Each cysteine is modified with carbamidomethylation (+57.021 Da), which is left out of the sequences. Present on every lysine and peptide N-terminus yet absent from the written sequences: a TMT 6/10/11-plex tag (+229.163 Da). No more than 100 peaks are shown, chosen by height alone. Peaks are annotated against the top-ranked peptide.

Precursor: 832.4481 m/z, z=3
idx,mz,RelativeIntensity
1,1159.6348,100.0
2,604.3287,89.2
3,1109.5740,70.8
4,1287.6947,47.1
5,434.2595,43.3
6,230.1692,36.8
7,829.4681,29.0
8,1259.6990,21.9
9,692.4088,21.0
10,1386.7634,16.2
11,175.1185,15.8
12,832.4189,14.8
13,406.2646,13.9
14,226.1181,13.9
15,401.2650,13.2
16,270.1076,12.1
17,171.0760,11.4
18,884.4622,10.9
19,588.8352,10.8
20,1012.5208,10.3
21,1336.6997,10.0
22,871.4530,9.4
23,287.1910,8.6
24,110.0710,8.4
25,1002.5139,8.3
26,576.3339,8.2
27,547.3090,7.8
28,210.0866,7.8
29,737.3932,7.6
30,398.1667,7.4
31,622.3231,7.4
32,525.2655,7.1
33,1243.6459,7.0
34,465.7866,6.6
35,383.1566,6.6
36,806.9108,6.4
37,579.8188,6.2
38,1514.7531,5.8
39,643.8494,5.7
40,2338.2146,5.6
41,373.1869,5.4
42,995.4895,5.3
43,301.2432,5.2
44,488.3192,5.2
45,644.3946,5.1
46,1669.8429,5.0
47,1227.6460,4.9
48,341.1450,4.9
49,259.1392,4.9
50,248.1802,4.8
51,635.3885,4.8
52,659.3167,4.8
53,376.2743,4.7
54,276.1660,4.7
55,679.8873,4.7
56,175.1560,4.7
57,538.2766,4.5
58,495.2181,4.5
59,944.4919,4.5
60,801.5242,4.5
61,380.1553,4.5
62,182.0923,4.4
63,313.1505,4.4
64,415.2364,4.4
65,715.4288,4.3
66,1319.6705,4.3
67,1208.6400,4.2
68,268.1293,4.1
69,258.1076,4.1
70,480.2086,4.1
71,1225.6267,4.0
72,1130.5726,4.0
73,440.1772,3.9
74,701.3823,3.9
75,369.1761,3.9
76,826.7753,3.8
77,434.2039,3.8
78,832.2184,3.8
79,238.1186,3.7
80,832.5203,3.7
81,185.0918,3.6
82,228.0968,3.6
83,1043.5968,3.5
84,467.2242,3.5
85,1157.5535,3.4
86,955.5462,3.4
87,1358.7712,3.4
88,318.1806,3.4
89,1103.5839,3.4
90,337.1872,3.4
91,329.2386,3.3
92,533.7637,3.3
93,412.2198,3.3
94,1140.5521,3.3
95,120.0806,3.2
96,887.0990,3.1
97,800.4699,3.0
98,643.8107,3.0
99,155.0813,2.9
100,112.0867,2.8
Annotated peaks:
ion	m/z
y1 +R	175.1185
y6	737.3932
y7 +F	884.4622
y8 +Q	1012.5208
y9 +P	1109.5740
y10 +V	1208.6400
y11 +Q	1336.6997
b1 +V	329.2386
b3 +KD	801.5242
b3++	401.2650
b4++ +E	465.7866
b6 +ND	1159.6348
b7 +Q	1287.6947
b8 +V	1386.7634
y8-NH3	995.4895
y11-NH3	1319.6705
b11-NH3++	871.4530
a1	301.2432
a7	1259.6990
a8	1358.7712
precursor-NH3+++	826.7753
internal PQF	373.1869
internal FSQA	434.2039
internal PQFSQA	659.3167
imm. R-NH3	112.0867
imm. F	120.0806
tag ion	230.1692
Suggested sequence: VKDENDQVPQFSQAIYR
Confidence in the match: near certain, 99%
Modified residues: only the fixed ones | Formula: C105[13C]8H177N27[15N]2O34 | Precursor mass error: +0.1 ppm | Intensity explained: 43% | Bonds covered: 10 of 16 | Specificity: one end was not made by the enzyme

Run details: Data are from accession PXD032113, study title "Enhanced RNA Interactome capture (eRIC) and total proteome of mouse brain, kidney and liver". Organism of origin: Mus musculus. The sample: strain: C57BL/6J; genotype: wild type. The digesting enzyme was trypsin. Acquired on Orbitrap Fusion Lumos.